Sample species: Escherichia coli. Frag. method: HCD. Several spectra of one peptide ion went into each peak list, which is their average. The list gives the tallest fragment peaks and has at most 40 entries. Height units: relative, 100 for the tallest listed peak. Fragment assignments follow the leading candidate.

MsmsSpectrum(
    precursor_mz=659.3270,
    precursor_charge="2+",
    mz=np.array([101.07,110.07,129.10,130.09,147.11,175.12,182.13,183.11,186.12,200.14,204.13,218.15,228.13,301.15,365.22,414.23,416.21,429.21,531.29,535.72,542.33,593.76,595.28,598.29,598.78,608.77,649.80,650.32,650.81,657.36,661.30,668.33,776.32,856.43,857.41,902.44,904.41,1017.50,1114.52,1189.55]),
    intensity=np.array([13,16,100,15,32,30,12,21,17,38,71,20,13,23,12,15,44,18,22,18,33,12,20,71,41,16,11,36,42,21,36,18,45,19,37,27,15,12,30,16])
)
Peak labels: y1-H2O at 129.10 | y2 at 204.13 | y7 at 776.32 | y4 at 416.21 | precursor-NH3++ at 650.81 | y6 at 661.30 | precursor-H2O++ at 650.32 | b5 at 542.33 | y1 at 147.11 | b10 at 1114.52 | b8 at 902.44 | b3 at 301.15 | b6 at 657.36 | y11++ at 595.28 | b2 at 186.12 | y11 at 1189.55 | y1-NH3 at 130.09 | b4 at 414.23 | y8 at 904.41 | y9 at 1017.50
Match: KGDLKN[Deamidated]MNPDGK (prob. 0.98)
Mods: deamidation on N6 | Formula: C54H92N16O20S | Calculated monoisotopic mass: 1316.6395 Da | Bond coverage: 9 of 11 | Source protein: Large ribosomal subunit assembly factor BipA (bipA, P0DTT0) | Protein's organism: Escherichia coli | Order not fixed by the main ion series: M7-N8, P9-D10